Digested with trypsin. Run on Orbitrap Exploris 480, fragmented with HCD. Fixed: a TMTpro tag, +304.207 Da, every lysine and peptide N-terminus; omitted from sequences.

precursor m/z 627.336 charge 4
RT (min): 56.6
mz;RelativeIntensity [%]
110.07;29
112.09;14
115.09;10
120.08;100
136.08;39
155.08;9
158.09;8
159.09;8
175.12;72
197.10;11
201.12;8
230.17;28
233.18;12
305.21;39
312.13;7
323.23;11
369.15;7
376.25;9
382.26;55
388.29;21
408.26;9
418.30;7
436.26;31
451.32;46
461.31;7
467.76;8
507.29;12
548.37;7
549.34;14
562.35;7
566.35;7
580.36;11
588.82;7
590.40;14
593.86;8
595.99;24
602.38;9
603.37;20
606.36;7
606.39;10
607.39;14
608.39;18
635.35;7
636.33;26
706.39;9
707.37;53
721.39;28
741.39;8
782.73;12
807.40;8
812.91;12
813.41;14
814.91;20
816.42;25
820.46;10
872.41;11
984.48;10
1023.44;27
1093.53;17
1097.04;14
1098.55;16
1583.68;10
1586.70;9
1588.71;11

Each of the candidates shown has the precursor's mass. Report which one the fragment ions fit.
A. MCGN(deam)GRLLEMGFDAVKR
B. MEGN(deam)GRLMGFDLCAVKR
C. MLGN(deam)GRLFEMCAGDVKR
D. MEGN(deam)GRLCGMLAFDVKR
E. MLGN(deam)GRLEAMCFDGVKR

E fits best. b and y ions that find a matching peak: 2 for A, 2 for B, 8 for C, 2 for D and 10 for E.

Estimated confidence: very high, 99%
Peak annotations: 112.09 immonium R-NH3; 120.08 immonium F; 158.09 y1-NH3; 175.12 y1; 305.21 tag ion; 382.26 y4 2+; 408.26 a1; 436.26 b1; 467.76 b6 2+; 549.34 b2; 588.82 b8 2+; 590.40 y2-NH3; 595.99 y13 3+; 606.36 b3; 721.39 b4; 872.41 b13 2+